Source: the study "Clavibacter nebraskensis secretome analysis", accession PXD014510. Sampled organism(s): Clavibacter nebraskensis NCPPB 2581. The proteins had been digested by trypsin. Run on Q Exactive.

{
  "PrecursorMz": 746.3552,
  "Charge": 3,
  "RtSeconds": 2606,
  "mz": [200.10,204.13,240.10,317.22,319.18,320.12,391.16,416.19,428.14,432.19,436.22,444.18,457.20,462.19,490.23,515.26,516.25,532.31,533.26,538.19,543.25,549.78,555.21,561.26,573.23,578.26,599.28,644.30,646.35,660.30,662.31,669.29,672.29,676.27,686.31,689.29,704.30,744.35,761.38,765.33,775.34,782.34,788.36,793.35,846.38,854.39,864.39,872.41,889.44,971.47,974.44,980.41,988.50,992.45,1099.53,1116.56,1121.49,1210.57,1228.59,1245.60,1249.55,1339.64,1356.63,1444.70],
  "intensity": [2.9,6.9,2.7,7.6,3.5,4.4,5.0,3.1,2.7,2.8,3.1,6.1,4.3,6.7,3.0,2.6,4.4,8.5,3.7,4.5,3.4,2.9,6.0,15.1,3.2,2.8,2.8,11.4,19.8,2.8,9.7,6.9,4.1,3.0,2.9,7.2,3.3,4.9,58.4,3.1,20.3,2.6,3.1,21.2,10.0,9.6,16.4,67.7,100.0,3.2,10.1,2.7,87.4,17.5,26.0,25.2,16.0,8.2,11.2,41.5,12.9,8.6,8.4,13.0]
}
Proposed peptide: AAGFDVTMAQEQVQDNSQIGK (99%)
Modified residues: none
Theoretical neutral mass: 2236.0430 Da
Protein: Penicillin-binding protein (pbpD, A0AAI8ZH31)
Location: 802-822
Taxon: Clavibacter nebraskensis
Matched peaks:
204.13 → y2 +GK
317.22 → y3 +I
532.31 → y5 +SQ
646.35 → y6 +N
761.38 → y7 +D
889.44 → y8 +Q
988.50 → y9 +V
1116.56 → y10 +Q
1245.60 → y11 +E
1444.70 → y13 +AQ
200.10 → b3 +AAG
462.19 → b5 +FD
561.26 → b6 +V
662.31 → b7 +T
793.35 → b8 +M
864.39 → b9 +A
992.45 → b10 +Q
1121.49 → b11 +E
1249.55 → b12 +Q
744.35 → y7-NH3
872.41 → y8-NH3
436.22 → y8-H2O(2+)
971.47 → y9-NH3
1099.53 → y10-NH3
549.78 → y10-H2O(2+)
1228.59 → y11-NH3
1356.63 → y12-NH3
444.18 → b5-H2O
543.25 → b6-H2O
644.30 → b7-H2O
775.34 → b8-H2O
846.38 → b9-H2O
974.44 → b10-H2O
320.12 → internal GFD
391.16 → internal AGFD
432.19 → internal TMAQ
457.20 → internal AQEQ